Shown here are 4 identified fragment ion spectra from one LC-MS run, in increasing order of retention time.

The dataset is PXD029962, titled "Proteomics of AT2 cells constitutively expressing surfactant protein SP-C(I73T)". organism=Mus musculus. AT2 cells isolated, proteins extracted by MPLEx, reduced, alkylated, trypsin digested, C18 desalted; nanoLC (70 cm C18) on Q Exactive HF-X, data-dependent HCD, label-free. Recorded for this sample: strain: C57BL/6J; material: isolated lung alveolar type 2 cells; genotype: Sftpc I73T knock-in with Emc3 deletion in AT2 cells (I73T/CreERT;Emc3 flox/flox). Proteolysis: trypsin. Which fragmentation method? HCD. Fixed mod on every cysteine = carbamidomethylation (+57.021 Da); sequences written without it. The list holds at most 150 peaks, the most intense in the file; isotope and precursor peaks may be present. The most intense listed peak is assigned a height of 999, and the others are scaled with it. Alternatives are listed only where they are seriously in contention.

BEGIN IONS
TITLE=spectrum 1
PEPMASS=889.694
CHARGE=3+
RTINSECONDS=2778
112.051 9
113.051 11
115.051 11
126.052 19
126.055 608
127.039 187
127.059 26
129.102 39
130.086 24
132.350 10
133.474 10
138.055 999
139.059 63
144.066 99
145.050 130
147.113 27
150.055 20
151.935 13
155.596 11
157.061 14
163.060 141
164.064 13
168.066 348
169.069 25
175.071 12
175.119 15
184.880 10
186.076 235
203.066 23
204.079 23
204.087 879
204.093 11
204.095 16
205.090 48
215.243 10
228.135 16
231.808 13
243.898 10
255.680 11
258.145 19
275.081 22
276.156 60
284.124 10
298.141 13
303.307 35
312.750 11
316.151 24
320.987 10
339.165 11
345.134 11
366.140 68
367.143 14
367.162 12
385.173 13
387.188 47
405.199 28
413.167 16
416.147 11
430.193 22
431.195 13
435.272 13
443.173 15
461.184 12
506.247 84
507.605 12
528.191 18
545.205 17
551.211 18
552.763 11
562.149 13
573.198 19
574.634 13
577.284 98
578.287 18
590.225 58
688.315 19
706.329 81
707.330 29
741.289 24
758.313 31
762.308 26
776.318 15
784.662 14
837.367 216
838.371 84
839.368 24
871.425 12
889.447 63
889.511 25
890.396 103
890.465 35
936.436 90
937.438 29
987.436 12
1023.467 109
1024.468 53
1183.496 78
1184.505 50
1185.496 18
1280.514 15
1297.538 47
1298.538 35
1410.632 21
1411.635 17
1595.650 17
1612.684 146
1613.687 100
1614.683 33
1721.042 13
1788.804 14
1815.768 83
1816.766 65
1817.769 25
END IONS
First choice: SDIN(+1054.37)CSVMEATEEK
Confidence in the match: high
Explained intensity: 72%
Annotation: 129.102 [y(1)-H2O], 130.086 [y(1)-NH3], 138.055 [HexNAc fragment oxonium], 139.059 [HexNAc fragment oxonium M+1], 144.066 [HexNAc fragment oxonium], 147.113 [y(1)], 168.066 [HexNAc-2H2O oxonium], 169.069 [HexNAc-2H2O oxonium M+1], 175.071 [a(2)], 186.076 [HexNAc-H2O oxonium], 203.066 [b(2)], 204.087 [HexNAc oxonium], 205.090 [HexNAc oxonium M+1], 228.135 [int. IN], 258.145 [y(2)-H2O], 275.081 [int. NC], 276.156 [y(2)], 298.141 [b(3)-H2O], 316.151 [b(3)], 366.140 [HexHexNAc oxonium], 367.143 [HexHexNAc oxonium M+1], 387.188 [y(3)-H2O], 405.199 [y(3)], 413.167 [b(4)-NH3], 430.193 [b(4)], 431.195 [int. VMEA], 461.184 [int. NCSV], 506.247 [y(4)], 528.191 [Hex2HexNAc oxonium], 573.198 [b(5)-NH3], 577.284 [y(5)], 578.287 [y(5) M+1], 590.225 [b(5)], 688.315 [y(6)-H2O], 706.329 [y(6)], 707.330 [y(6) M+1], 758.313 [b(7)-H2O], 776.318 [b(7)], 837.367 [y(7)], 838.371 [y(7) M+1], 839.368 [y(7) M+2], 936.436 [y(8)], 937.438 [y(8) M+1], 1023.467 [y(9)], 1024.468 [y(9) M+1], 1183.496 [y(10)], 1184.505 [y(10) M+1], 1280.514 [y(11)-NH3], 1297.538 [y(11)], 1298.538 [y(11) M+1], 1410.632 [y(12)], 1411.635 [y(12) M+1], 1612.684 [Y0], 1613.687 [Y0 M+1], 1614.683 [Y0 M+2], 1815.768 [Y1], 1816.766 [Y1 M+1], 1817.769 [Y1 M+2]

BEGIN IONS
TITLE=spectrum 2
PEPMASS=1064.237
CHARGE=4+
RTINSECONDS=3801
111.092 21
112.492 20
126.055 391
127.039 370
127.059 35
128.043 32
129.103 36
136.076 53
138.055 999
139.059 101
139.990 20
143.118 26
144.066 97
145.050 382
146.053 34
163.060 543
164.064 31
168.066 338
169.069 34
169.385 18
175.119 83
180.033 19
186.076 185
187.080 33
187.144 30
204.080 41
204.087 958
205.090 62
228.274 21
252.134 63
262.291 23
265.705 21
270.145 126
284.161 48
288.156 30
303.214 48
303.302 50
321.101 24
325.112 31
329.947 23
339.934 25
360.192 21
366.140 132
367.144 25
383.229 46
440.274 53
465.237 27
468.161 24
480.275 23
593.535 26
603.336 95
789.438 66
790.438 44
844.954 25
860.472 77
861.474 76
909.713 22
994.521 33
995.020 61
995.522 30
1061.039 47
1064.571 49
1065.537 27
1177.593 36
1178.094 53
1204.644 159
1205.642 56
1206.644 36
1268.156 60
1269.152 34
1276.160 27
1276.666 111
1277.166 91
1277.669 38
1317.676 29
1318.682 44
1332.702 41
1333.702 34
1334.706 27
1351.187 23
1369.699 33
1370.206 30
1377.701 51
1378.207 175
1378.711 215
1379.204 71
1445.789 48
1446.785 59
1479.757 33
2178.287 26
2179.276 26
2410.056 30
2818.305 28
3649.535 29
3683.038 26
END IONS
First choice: VSTLYANN(+1702.58)GSVLQGSTVASVYHKR
Confidence in the match: high
Explained intensity: 54%
Annotation: 136.076 [imm. Y], 138.055 [HexNAc fragment oxonium], 139.059 [HexNAc fragment oxonium M+1], 144.066 [HexNAc fragment oxonium], 168.066 [HexNAc-2H2O oxonium], 169.069 [HexNAc-2H2O oxonium M+1], 175.119 [y(1)], 186.076 [HexNAc-H2O oxonium], 187.080 [HexNAc-H2O oxonium M+1], 204.087 [HexNAc oxonium], 205.090 [HexNAc oxonium M+1], 270.145 [b(3)-H2O], 288.156 [b(3)], 303.214 [y(2)], 366.140 [HexHexNAc oxonium], 367.144 [HexHexNAc oxonium M+1], 383.229 [b(4)-H2O], 440.274 [y(3)], 465.237 [int. STLY], 480.275 [y(8)^2+], 603.336 [y(4)], 789.438 [y(6)], 790.438 [y(6) M+1], 844.954 [y(16)^2+], 860.472 [y(7)], 861.474 [y(7) M+1], 994.521 [y(19)^2+], 995.020 [y(19)^2+ M+1], 995.522 [y(19)^2+ M+2], 1204.644 [y(11)], 1205.642 [y(11) M+1], 1206.644 [y(11) M+2], 1276.160 [Y0^2+], 1332.702 [y(12)], 1333.702 [y(12) M+1], 1334.706 [y(12) M+2], 1377.701 [Y1^2+], 1445.789 [y(13)], 1446.785 [y(13) M+1]

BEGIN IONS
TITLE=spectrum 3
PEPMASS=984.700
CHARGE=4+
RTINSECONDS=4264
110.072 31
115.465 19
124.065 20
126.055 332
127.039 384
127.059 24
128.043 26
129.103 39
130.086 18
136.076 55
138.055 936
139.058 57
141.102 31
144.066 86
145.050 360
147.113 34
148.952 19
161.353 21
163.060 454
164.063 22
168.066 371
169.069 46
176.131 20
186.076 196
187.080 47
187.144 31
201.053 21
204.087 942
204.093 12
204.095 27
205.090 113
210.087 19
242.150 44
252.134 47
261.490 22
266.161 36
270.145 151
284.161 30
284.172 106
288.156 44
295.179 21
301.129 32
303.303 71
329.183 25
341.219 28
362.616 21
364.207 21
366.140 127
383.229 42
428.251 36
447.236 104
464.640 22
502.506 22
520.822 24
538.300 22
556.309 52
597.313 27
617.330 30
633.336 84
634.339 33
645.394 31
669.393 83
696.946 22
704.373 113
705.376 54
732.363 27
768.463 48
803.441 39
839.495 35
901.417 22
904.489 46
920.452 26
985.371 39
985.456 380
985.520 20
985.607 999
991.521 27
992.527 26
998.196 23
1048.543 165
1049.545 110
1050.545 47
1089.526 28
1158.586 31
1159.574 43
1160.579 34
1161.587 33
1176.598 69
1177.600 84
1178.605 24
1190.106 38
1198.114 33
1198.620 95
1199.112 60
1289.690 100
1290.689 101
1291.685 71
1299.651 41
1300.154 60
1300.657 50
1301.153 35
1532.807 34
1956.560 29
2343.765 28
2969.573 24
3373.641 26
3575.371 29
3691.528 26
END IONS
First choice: VSTLYANN(+1540.53)GSVLQGSTVASVYHK
Confidence in the match: high
Explained intensity: 56%
Annotation: 110.072 [imm. H], 129.103 [y(1)-H2O], 130.086 [y(1)-NH3], 136.076 [imm. Y], 138.055 [HexNAc fragment oxonium], 139.058 [HexNAc fragment oxonium M+1], 144.066 [HexNAc fragment oxonium], 147.113 [y(1)], 168.066 [HexNAc-2H2O oxonium], 169.069 [HexNAc-2H2O oxonium M+1], 186.076 [HexNAc-H2O oxonium], 187.080 [HexNAc-H2O oxonium M+1], 204.087 [HexNAc oxonium], 205.090 [HexNAc oxonium M+1], 242.150 [int. LQ], 266.161 [y(2)-H2O], 270.145 [b(3)-H2O], 284.172 [y(2)], 288.156 [b(3)], 301.129 [int. YH], 341.219 [int. VLQ], 366.140 [HexHexNAc oxonium], 383.229 [b(4)-H2O], 428.251 [int. SVLQ], 447.236 [y(3)], 617.330 [b(6)-H2O], 633.336 [y(5)], 634.339 [y(5) M+1], 704.373 [y(6)], 705.376 [y(6) M+1], 732.363 [b(7)-NH3], 803.441 [y(7)], 904.489 [y(8)], 920.452 [b(9)], 991.521 [y(9)], 992.527 [y(9) M+1], 1048.543 [y(10)], 1049.545 [y(10) M+1], 1050.545 [y(10) M+2], 1089.526 [b(11)-NH3], 1158.586 [y(11)-H2O], 1159.574 [y(11)-NH3], 1160.579 [y(11)-NH3 M+1], 1161.587 [y(11)-NH3 M+2], 1176.598 [y(11)], 1177.600 [y(11) M+1], 1178.605 [y(11) M+2], 1198.114 [Y0^2+], 1289.690 [y(12)], 1290.689 [y(12) M+1], 1291.685 [y(12) M+2], 1299.651 [Y1^2+], 1300.154 [Y1^2+ M+1], 1300.657 [Y1^2+ M+2], 1301.153 [Y1^2+ M+3], 1532.807 [y(15)]

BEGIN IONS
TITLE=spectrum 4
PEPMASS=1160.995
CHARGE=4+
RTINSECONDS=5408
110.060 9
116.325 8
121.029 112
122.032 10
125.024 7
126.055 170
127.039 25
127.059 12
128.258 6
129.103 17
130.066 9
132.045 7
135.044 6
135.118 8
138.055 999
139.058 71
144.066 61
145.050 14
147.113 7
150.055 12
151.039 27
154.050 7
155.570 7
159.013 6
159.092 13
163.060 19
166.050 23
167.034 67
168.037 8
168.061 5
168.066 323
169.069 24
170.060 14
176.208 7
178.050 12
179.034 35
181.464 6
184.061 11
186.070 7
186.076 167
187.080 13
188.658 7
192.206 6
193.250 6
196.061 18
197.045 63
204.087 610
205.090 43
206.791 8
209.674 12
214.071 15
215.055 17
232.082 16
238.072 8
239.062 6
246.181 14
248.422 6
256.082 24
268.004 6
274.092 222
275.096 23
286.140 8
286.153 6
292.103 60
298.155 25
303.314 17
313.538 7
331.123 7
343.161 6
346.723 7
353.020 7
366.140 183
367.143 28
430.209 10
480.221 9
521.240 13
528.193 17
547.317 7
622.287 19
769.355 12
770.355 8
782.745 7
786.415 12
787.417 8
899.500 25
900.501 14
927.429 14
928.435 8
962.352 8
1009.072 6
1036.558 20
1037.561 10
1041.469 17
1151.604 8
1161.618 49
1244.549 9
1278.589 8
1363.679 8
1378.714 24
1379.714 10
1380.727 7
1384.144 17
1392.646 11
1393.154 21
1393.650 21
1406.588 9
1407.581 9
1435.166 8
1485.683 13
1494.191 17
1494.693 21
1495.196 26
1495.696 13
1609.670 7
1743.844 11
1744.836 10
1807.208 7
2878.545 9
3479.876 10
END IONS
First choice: WKDGSIVIHNLDYSDNGTFTCDVK, glycosylated (about 1857 Da of glycan, composition uncertain)
Confidence in the match: high
Annotation: 129.103 [y(1)-H2O], 138.055 [HexNAc fragment oxonium], 139.058 [HexNAc fragment oxonium M+1], 144.066 [HexNAc fragment oxonium], 159.092 [imm. W], 168.066 [HexNAc-2H2O oxonium], 169.069 [HexNAc-2H2O oxonium M+1], 186.076 [HexNAc-H2O oxonium], 187.080 [HexNAc-H2O oxonium M+1], 204.087 [HexNAc oxonium], 205.090 [HexNAc oxonium M+1], 246.181 [y(2)], 274.092 [NeuAc-H2O oxonium], 275.096 [NeuAc-H2O oxonium M+1], 292.103 [NeuAc oxonium], 298.155 [b(2)-NH3], 343.161 [int. NLD], 366.140 [HexHexNAc oxonium], 367.143 [HexHexNAc oxonium M+1], 430.209 [b(3)], 480.221 [int. HNLD], 521.240 [y(4)], 528.193 [Hex2HexNAc oxonium], 622.287 [y(5)], 769.355 [y(6)], 770.355 [y(6) M+1], 786.415 [b(7)], 787.417 [b(7) M+1], 899.500 [b(8)], 900.501 [b(8) M+1], 927.429 [y(8)], 928.435 [y(8) M+1], 1036.558 [b(9)], 1037.561 [b(9) M+1], 1041.469 [y(9)], 1378.714 [b(12)], 1379.714 [b(12) M+1], 1380.727 [b(12) M+2], 1392.646 [Y0^2+], 1393.154 [Y0^2+ M+1], 1393.650 [Y0^2+ M+2], 1494.191 [Y1^2+], 1494.693 [Y1^2+ M+1], 1495.196 [Y1^2+ M+2], 1495.696 [Y1^2+ M+3], 1743.844 [b(15)], 1744.836 [b(15) M+1]